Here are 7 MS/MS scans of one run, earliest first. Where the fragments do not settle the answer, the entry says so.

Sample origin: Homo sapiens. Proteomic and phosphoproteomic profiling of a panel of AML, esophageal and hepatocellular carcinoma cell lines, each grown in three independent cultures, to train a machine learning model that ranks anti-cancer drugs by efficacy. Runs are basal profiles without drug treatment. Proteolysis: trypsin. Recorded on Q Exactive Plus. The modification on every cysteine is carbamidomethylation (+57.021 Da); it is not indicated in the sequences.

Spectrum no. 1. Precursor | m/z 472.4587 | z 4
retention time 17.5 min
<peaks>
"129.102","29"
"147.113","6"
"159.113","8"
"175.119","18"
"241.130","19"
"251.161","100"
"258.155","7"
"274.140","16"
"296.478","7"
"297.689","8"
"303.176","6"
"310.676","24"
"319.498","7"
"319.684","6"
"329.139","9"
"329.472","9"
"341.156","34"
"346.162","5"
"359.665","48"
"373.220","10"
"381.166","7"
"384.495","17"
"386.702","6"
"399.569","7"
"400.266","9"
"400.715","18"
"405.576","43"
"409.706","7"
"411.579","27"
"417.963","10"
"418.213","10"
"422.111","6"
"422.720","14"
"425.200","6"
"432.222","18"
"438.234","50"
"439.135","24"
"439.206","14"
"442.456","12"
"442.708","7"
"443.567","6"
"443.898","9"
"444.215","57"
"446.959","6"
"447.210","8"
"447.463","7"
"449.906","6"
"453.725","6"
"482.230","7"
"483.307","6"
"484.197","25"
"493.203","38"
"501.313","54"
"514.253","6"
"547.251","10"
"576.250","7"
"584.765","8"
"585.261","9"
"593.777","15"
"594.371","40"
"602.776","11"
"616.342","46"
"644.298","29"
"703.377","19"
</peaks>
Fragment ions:
159.113  a2
175.119  y1
274.140  b3
303.176  y2
386.702  y6++
418.213  y10+++
432.222  y3
547.251  y4
644.298  y5
Candidate: SVSHGS[Phospho]NHTQKPDEQR
ID confidence: very weak, 35%
Also possible: SVS[Phospho]HGSNHTQKPDEQR, very weak, 20%; SVSHGSNHT[Phospho]QKPDEQR, very weak, 20%; S[Phospho]VSHGSNHTQKPDEQR, very weak, 15%
Localization is not certain.
Taxon: Homo sapiens

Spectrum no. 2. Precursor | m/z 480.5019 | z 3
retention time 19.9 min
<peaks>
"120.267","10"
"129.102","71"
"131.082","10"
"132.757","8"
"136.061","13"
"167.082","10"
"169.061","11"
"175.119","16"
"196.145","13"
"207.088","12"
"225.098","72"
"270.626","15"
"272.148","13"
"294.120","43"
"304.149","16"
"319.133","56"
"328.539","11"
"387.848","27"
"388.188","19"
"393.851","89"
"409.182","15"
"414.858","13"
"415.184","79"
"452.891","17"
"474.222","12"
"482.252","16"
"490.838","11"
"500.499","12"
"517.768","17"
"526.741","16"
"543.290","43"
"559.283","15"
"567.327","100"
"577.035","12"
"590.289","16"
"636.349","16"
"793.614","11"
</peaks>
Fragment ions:
175.119  y1
207.088  b2-H2O
225.098  b2
272.148  y5-CH4SO++
304.149  y5++
543.290  y5-CH4SO
Candidate: HSHS[Phospho]HS[Phospho]PM[Oxidation]STR
ID confidence: weak, 55%
Also possible: HSHSHS[Phospho]PM[Oxidation]S[Phospho]TR, very weak, 15%; HS[Phospho]HSHS[Phospho]PM[Oxidation]STR, very weak, 10%; HSHSHS[Phospho]PM[Oxidation]ST[Phospho]R, very weak, 5%
Localization is not certain.
Taxon: Homo sapiens

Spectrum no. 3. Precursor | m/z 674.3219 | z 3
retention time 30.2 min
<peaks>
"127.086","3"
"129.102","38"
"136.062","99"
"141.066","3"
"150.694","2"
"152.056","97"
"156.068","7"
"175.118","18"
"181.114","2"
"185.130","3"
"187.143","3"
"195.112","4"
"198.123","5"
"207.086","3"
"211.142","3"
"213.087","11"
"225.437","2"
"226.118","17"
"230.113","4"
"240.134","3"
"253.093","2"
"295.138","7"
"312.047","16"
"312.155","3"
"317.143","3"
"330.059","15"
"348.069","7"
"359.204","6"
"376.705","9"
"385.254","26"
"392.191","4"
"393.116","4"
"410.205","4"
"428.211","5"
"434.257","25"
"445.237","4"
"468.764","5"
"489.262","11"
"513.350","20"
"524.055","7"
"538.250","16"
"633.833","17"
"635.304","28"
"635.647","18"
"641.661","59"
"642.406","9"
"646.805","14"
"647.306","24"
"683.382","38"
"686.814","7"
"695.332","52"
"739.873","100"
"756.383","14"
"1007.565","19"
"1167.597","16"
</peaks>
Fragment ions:
175.118  y1
198.123  b2-H2O
312.155  PDV internal
317.143  STQ internal
385.254  y3
393.116  S[Phospho]PQ internal
428.211  b4-NH3
434.257  y7++
445.237  b4
468.764  y8-H3PO4++
513.350  y4
633.833  y11-H3PO4++
641.661  parent-H3PO4+++
739.873  y13-H3PO4++
756.383  b7
1007.565  y9-H3PO4
1167.597  y10-H3PO4
Candidate: KSTQPDVCAS[Phospho]PQEKPLR
ID confidence: very strong, 99%
Chemical formula: C81H138N25O31PS
Taxon: Homo sapiens
Residues the ladder does not order: K1-Q4, P5-V7, C8-S10, P11-E13, P15-L16

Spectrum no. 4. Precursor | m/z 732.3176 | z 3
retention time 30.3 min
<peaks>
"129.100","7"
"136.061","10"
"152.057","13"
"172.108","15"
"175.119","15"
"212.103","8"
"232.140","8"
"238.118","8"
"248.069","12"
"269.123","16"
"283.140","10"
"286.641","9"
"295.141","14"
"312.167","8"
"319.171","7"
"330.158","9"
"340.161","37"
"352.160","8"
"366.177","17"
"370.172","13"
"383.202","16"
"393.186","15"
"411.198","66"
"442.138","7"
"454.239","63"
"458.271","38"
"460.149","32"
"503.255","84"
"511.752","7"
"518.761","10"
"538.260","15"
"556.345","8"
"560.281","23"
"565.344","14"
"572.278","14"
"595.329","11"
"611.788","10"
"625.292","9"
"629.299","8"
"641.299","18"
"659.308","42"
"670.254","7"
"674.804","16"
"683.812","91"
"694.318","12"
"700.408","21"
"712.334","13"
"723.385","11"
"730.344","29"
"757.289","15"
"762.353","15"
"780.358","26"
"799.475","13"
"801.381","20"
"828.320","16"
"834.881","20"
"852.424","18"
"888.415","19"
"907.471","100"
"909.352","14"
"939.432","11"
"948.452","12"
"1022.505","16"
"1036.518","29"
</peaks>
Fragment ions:
175.119  y1
212.103  b3
232.140  y2
269.123  b4
283.140  GPGA internal
286.641  y6-H3PO4++
312.167  a5
319.171  y3
330.158  y7-H3PO4++
340.161  b5
370.172  PGGAS internal
383.202  a6
393.186  b6-H2O
411.198  b6
503.255  y5
572.278  y6-H3PO4
659.308  y7-H3PO4
670.254  y6
730.344  y8-H3PO4
757.289  y7
762.353  b11-H2O
780.358  b11
801.381  y9-H3PO4
828.320  y8
888.415  y10-H3PO4
948.452  b13
Candidate: GGPGAAPGGASPASSSSAASS[Phospho]PSSGR
ID confidence: very strong, 99%
Chemical formula: C83H136N29O39P
Taxon: Homo sapiens
Residues the ladder does not order: G1-P3, P7-S11, P12-A13, S14-A18, P22-S23

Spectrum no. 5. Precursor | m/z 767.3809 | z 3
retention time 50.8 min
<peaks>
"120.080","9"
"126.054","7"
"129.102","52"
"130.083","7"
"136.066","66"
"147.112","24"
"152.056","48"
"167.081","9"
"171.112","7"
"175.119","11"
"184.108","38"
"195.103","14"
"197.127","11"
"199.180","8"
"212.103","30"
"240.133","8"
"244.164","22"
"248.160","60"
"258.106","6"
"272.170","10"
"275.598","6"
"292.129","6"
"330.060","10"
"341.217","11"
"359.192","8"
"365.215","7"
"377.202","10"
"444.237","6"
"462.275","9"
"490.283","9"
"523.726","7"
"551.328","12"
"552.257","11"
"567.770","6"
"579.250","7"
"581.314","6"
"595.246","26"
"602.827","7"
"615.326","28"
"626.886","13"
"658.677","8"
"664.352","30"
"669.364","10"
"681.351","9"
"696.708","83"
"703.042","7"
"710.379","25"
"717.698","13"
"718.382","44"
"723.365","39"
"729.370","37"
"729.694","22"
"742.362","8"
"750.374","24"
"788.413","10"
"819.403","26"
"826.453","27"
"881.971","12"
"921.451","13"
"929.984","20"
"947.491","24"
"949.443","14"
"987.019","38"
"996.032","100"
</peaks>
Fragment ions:
129.102  y1-H2O
147.112  y1
184.108  a2
212.103  b2
248.160  y2
292.129  b3-NH3
359.192  y3-H2O
377.202  y3
490.283  y4
788.413  y13++
826.453  y15-H3PO4++
996.032  y18-H3PO4++
Candidate: NPPNQSSNERPPS[Phospho]LLVIETK
ID confidence: very weak, 35%
Also possible: NPPNQS[Phospho]SNERPPSLLVIETK, very weak, 30%; NPPNQSS[Phospho]NERPPSLLVIETK, very weak, 25%
Localization is not certain.
Taxon: Homo sapiens

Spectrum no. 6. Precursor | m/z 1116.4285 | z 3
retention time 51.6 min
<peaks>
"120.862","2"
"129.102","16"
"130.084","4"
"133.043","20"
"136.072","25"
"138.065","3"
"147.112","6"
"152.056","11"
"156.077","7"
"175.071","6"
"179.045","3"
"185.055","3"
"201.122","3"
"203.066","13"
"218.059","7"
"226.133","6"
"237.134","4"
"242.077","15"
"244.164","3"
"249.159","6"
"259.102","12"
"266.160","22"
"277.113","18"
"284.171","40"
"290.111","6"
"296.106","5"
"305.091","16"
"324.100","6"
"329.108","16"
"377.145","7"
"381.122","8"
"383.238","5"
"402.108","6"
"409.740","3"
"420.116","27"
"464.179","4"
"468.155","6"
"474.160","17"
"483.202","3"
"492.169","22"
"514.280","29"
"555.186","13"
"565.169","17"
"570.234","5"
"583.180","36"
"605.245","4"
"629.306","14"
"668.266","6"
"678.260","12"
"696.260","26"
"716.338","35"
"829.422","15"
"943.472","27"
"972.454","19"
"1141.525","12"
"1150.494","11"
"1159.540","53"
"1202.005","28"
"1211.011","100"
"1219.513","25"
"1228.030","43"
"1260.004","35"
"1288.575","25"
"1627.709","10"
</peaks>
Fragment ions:
129.102  y1-H2O
130.084  y1-NH3
133.043  C(cam) immonium
147.112  y1
175.071  a2
185.055  b2-H2O
201.122  LS internal
203.066  b2
218.059  GC internal
237.134  VH internal
242.077  b3-H2O
259.102  SGN internal
266.160  y2-H2O
284.171  y2
296.106  CY-CO internal
305.091  SGC internal
324.100  CY internal
381.122  GCY internal
383.238  y3
402.108  b4-H2O
420.116  b4
468.155  SGCY internal
483.202  DMVH internal
514.280  y4
555.186  a5
565.169  b5-H2O
583.180  b5
629.306  y5
668.266  a6
696.260  b6
716.338  y6
829.422  y7
943.472  y8
1141.525  y10-H2O
1159.540  y10
1288.575  y11
1627.709  y14-H2O
Candidate: DSGCYIS[Phospho]SGNS[Phospho]DNGKEDLESENLSDMVHK
ID confidence: weak, 40%
Also possible: DSGCYISS[Phospho]GNS[Phospho]DNGKEDLESENLSDMVHK, weak, 40%; DSGCYIS[Phospho]S[Phospho]GNSDNGKEDLESENLSDMVHK, very weak, 15%
Localization is not certain.
Taxon: Homo sapiens

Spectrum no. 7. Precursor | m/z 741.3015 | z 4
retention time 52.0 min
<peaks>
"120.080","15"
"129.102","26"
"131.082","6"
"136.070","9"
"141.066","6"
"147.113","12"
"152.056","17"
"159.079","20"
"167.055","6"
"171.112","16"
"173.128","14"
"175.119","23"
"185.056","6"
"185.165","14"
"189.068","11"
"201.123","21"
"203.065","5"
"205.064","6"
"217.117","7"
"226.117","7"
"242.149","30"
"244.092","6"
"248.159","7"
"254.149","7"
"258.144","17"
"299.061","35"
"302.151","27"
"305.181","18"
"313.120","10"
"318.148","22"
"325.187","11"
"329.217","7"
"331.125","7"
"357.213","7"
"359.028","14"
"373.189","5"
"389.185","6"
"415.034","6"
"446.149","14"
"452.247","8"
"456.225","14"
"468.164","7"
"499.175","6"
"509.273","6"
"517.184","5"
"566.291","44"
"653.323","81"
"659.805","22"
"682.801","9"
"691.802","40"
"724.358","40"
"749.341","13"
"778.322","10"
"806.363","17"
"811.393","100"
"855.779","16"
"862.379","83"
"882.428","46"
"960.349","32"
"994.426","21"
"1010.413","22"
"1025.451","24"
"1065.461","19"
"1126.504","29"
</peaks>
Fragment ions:
120.080  F immonium
129.102  y1-H2O
147.113  y1
185.056  b2-H2O
203.065  b2
248.159  y2
258.144  VAS internal
305.181  y3
331.125  b3
446.149  b4
452.247  y4
499.175  b5-H2O
509.273  y5
517.184  b5
566.291  y6
653.323  y7
724.358  y8
811.393  y9
855.779  b15++
882.428  y10
Candidate: DSQDASAEQS[Phospho]DHDDEVASLASASGGFGTK
ID confidence: weak, 50%
Also possible: DSQDAS[Phospho]AEQSDHDDEVASLASASGGFGTK, very weak, 30%; DSQDASAEQSDHDDEVAS[Phospho]LASASGGFGTK, very weak, 15%
Localization is not certain.
Taxon: Homo sapiens